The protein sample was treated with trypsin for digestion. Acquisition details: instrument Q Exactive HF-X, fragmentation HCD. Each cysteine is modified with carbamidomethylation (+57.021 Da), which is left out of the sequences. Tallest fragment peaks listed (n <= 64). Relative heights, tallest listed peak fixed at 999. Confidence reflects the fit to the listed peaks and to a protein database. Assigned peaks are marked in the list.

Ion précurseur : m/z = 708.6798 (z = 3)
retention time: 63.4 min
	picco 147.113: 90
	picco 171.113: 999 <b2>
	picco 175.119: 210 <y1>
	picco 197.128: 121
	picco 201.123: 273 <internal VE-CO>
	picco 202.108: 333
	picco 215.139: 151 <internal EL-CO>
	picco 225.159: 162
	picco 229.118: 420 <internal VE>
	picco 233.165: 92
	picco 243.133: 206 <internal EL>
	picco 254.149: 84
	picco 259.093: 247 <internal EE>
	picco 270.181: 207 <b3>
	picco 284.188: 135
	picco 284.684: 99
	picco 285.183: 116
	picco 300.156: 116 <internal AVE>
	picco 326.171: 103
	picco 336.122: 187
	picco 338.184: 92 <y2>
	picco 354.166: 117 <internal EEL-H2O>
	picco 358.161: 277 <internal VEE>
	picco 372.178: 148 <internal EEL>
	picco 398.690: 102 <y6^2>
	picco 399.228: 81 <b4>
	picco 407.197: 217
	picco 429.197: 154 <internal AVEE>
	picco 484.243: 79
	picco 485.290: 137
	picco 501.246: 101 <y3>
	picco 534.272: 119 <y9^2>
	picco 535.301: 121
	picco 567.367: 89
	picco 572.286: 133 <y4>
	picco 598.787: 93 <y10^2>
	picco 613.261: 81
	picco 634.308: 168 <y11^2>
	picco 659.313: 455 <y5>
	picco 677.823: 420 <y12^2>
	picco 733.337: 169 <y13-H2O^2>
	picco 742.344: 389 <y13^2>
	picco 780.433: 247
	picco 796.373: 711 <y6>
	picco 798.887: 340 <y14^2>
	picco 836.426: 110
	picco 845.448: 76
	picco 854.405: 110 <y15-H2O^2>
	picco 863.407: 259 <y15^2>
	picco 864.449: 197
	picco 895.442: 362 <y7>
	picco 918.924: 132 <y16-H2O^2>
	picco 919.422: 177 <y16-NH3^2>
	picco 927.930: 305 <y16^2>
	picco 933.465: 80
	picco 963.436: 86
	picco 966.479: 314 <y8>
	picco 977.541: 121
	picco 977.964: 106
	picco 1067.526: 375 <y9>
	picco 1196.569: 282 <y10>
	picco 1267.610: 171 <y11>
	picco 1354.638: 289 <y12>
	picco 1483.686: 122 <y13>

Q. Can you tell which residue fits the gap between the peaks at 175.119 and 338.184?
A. That is a gap of 163.065, so it matches tyrosine (Y) (residue mass 163.063).

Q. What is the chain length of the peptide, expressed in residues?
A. It has 19 residues.

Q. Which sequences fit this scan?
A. VAVEELESAETAVHSAYYR, probability 99%

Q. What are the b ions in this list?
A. b2, b3 and b4.